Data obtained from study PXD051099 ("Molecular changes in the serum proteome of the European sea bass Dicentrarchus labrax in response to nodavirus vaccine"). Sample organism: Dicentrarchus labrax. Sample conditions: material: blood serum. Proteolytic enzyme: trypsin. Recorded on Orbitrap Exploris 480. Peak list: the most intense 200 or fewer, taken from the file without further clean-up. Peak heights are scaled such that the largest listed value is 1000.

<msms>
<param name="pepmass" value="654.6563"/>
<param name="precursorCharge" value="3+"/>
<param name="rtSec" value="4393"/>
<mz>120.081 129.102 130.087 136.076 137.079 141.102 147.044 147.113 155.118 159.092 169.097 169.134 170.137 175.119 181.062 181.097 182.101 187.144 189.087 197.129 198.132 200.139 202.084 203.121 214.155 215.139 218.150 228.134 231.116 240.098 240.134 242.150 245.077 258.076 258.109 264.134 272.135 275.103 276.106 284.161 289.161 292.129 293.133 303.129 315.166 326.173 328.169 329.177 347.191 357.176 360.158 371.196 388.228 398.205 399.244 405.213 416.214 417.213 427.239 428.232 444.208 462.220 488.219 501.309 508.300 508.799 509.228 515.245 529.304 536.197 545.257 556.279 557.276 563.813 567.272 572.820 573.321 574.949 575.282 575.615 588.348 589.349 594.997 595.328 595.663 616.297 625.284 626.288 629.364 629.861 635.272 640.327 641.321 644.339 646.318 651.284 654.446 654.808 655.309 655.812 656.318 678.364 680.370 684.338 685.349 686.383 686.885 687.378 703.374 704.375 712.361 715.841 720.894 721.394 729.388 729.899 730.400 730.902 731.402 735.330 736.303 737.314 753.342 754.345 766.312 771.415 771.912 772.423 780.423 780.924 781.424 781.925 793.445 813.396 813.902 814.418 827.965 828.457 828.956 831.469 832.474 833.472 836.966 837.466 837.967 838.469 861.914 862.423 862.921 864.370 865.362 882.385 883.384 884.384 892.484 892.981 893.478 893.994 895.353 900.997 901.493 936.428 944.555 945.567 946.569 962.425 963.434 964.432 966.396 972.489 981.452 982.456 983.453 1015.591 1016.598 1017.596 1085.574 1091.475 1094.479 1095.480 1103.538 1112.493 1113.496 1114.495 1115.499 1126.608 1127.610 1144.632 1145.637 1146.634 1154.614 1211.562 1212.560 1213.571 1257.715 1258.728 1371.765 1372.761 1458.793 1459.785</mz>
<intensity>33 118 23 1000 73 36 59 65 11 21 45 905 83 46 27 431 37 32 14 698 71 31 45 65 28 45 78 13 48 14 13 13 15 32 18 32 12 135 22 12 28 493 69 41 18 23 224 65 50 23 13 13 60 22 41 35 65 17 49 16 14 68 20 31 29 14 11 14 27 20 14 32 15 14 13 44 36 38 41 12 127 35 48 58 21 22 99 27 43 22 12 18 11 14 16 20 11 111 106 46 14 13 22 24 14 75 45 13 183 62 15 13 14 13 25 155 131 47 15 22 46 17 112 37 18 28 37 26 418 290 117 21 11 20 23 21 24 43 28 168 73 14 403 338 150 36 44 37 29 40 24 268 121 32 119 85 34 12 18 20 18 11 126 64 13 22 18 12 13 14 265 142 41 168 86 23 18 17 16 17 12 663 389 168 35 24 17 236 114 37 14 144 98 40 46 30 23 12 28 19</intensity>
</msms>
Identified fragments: y1 +R 175.12 | y2 +N 289.16 | y5 +KDN 646.32 | y8 +FFY 1103.54 | y12^2 813.40 | y13^2 +P 861.91 | y13^3 574.95 | b2 +AP 169.10 | b3 +A 240.13 | y2-NH3 272.14 | y9-NH3^2 625.28 | b7-H2O 678.36 | a2 141.10 | immonium F 120.08 | immonium Y 136.08 | immonium Y+i 137.08 | y13^3+i 575.28 | y13^3+2i 575.62 | y12^2+i 813.90 | y13^2+i 862.42 | y13^2+2i 862.92
Best candidate: APAPPVYYFFYKDNNR
Probability: 50%
Measured neutral mass: 1960.947 Da
Likely co-fragmented peptide: YQITSNIEALKDSIVNR (3+, m/z 655.35): b2 292.13 | y3 388.23 | b3 405.21 | y5 588.35 | y6 703.37 | y7 831.47 | y8 944.56 | y9 1015.59 | y10 1144.63 | y11 1257.72 | y12 1371.77 | y13 1458.79